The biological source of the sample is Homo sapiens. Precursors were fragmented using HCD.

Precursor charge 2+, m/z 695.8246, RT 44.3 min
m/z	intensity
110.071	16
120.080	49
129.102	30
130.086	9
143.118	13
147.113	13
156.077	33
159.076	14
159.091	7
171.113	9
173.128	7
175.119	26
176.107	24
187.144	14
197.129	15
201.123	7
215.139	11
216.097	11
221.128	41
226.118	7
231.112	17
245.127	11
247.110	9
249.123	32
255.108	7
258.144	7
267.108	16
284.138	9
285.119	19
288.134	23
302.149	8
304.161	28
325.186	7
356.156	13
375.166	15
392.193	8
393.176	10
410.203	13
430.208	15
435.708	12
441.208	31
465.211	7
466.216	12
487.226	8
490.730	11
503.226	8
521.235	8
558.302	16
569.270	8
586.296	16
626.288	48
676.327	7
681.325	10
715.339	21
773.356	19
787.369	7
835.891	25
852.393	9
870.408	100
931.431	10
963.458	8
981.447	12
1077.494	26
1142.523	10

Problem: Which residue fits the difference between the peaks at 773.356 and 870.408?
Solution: With a residue mass of 97.053, proline (P) matches the gap of 97.052.

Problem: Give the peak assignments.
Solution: {"y1 +H": 156.08, "y2 +E": 285.12, "y4 +GV": 441.21, "y5 +Q": 569.27, "y6 +G": 626.29, "y7 +F": 773.36, "y8 +P": 870.41, "y8(2+)": 435.71, "y11 +GSQ": 1142.52, "b2 +FT": 249.12, "b4 +GS": 393.18, "b5 +Q": 521.24, "y2-H2O": 267.11, "y8-H2O": 852.39, "y9-NH3": 981.45, "y9-H2O(2+)": 490.73, "b2-H2O": 231.11, "b3-H2O": 288.13, "b4-H2O": 375.17, "b5-H2O": 503.23, "a2": 221.13, "internal TG": 159.08, "internal SQ": 216.10, "internal QP": 226.12, "internal PF": 245.13, "internal PFG": 302.15, "internal QPFG": 430.21, "internal PFGQG": 487.23, "internal PFGQGV": 586.30, "imm. H": 110.07, "imm. F": 120.08}

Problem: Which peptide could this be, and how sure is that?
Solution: FTGSQPFGQGVEH
Confidence: 99%